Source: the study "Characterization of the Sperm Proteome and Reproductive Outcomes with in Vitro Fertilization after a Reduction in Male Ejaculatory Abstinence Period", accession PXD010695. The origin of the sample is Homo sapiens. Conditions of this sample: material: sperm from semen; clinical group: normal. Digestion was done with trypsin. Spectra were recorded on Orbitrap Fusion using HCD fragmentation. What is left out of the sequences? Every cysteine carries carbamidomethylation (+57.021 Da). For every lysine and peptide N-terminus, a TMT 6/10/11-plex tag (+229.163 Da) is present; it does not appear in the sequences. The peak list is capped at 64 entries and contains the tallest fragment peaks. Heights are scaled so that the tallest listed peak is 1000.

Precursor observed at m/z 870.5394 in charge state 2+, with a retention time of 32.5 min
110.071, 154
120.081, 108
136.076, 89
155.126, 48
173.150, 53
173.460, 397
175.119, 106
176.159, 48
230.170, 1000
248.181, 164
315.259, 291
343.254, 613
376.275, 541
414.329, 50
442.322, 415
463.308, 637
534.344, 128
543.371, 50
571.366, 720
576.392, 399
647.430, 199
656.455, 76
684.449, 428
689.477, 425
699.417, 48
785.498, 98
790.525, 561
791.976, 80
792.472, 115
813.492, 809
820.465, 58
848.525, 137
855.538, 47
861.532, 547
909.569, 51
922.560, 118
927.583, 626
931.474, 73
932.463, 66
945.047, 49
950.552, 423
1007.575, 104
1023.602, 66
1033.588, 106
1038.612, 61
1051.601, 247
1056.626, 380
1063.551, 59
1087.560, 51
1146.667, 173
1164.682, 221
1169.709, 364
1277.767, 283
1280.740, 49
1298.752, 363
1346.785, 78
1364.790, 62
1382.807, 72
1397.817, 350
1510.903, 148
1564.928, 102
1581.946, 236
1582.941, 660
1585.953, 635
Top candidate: LVELEHTLLSK, 99%
Modified residues: only the fixed ones
Theoretical neutral mass: 1739.0599 Da
Error: +2.5 ppm
Backbone bonds with an ion: 10 of 10
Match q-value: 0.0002
Protein's organism: Homo sapiens
Observed mass: 1739.064 Da
Order taken from the database: none
Labelled peaks:
ion	m/z
tag ion	230.17
b5	813.49
b3	571.37
y2	463.31
y6	927.58
b1	343.25
y5	790.53
prec-H2O(2+)	861.53
y1	376.28
b4	684.45
y4	689.48
b6	950.55
b2	442.32
y3	576.39
y7	1056.63
y8	1169.71
y9	1298.75
y10	1397.82
a1	315.26
b9	1277.77
b7	1051.60
b8	1164.68
b8-H2O	1146.67
Imm-H	110.07
a6	922.56
b7-H2O	1033.59
a5	785.50
b10-H2O	1346.79
a4	656.46
a7	1023.60
b10	1364.79
y7-H2O	1038.61
y6-H2O	909.57
a3	543.37
a2	414.33
y9-H2O	1280.74
y10(2+)	699.42